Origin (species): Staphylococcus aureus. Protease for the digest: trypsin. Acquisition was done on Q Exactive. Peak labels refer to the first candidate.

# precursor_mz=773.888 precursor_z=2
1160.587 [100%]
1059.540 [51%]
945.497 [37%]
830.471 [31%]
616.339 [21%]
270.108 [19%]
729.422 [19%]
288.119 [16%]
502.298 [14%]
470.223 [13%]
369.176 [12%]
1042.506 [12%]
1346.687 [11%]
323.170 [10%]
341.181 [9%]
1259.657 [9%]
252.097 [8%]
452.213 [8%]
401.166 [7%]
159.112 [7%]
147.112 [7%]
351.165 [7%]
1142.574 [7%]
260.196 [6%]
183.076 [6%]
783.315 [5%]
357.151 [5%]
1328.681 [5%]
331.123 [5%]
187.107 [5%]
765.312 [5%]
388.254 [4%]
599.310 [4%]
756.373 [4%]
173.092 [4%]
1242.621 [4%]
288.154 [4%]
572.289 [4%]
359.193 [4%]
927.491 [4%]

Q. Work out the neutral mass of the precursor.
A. The calculation (m/z − 1.00728) × 2 returns 1545.761 Da.

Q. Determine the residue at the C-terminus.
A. The residue is lysine (K).

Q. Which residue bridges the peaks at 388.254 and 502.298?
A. Taking the difference yields 114.044, in agreement with asparagine (N), residue mass 114.043.

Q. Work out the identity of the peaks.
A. y1 at 147.112, internal-SV-CO at 159.112, a2 at 173.092, b2-H2O at 183.076, internal-SV at 187.107, y2 at 260.196, b3-H2O at 270.108, b3 at 288.119, internal-SVT at 288.154, internal-TND at 331.123, internal-NNQ at 357.151, internal-ASVT at 359.193, b4-H2O at 369.176, y3 at 388.254, b5-H2O at 470.223, y4 at 502.298, y10-NH3++ at 572.289, y5-NH3 at 599.310, y5 at 616.339, y6 at 729.422, y7 at 830.471, y8-H2O at 927.491, y8 at 945.497, y9-NH3 at 1042.506, y9 at 1059.540, y10-H2O at 1142.574, y10 at 1160.587, y11-NH3 at 1242.621, y11 at 1259.657, y12-H2O at 1328.681, y12 at 1346.687

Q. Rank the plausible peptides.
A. EASVTNDTLNNQIK 0.99

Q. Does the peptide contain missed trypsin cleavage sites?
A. Missed cleavages: none.